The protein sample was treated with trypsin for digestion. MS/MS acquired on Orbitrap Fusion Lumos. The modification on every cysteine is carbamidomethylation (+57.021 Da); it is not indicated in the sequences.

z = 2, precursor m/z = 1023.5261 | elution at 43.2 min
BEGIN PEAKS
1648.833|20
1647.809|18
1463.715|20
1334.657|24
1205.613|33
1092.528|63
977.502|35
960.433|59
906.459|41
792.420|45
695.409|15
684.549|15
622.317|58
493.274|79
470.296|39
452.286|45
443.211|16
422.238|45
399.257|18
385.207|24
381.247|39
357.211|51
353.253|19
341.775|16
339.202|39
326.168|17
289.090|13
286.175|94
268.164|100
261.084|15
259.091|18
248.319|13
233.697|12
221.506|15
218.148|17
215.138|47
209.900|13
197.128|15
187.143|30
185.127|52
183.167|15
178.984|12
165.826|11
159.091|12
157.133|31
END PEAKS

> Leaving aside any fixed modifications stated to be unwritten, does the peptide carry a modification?
No modification to report.

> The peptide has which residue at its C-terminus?
Residue: lysine (K).

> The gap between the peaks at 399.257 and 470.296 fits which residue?
The spacing comes out at 71.039. That corresponds to alanine (A), residue mass 71.037.

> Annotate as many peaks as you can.
a2 at 157.133; b2 at 185.127; internal IT-CO at 187.143; internal IT-H2O at 197.128; internal IT at 215.138; y2 at 218.148; internal EE at 259.091; b3-H2O at 268.164; b3 at 286.175; b4-H2O at 381.247; b4 at 399.257; y4 at 422.238; internal ALEE at 443.211; b5-H2O at 452.286; b5 at 470.296; y5 at 493.274; y6 at 622.317; y8 at 792.420; y9 at 906.459; y10 at 977.502; y11 at 1092.528; y12 at 1205.613; y13 at 1334.657; y16 at 1647.809

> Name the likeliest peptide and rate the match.
AITIALEEIDANGIEAGFAK
Confidence in the match: 90%

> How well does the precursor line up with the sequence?
The computed m/z is 1023.5413; the error is therefore -14.9 ppm.

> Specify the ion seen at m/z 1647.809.
m/z 1647.809: y16, the last 16 residues (ALEEIDANGIEAGFAK), charge 1+.

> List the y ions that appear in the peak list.
y2, y4, y5, y6, y8, y9, y10, y11, y12, y13 and y16.